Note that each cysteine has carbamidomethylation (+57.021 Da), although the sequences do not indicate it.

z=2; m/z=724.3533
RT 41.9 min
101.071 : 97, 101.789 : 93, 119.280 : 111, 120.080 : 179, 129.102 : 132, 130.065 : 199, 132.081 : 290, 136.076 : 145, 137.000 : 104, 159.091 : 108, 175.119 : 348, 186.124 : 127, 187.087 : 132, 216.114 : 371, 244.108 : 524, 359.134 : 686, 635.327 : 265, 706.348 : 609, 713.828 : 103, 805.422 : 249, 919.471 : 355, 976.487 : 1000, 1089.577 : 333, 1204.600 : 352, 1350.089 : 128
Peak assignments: 976.487 [y(9)]; 359.134 [b(3)]; 706.348 [y(6)]; 244.108 [b(2)]; 216.114 [a(2)]; 919.471 [y(8)]; 1204.600 [y(11)]; 175.119 [y(1)]; 1089.577 [y(10)]; 635.327 [y(5)]; 805.422 [y(7)]; 159.091 [immonium W]
Suggested sequence: GWDLGNVASMLER [0.99]
Modifications: none; Precursor mass error: -0.3 ppm; Share of listed intensity explained: 74%; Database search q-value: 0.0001; Protein match: DNA gyrase subunit A (gyrA, A0ABR9Z2P9); Protein's organism: Vibrio anguillarum; Neutral mass: 1446.692 Da; Stretches of unproven order: G1-W2, S9-E12

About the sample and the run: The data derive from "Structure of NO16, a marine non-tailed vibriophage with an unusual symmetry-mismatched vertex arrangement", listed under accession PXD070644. Species in the dataset: Vibrio anguillarum and Elsinorevirus NO16. Conditions of this sample: material: SDS-PAGE gel band (60 kDa) of purified phage preparation; extract: in-gel trypsin digestion. Protease for the digest: trypsin. Precursors were fragmented using HCD; instrument: Orbitrap Exploris 240.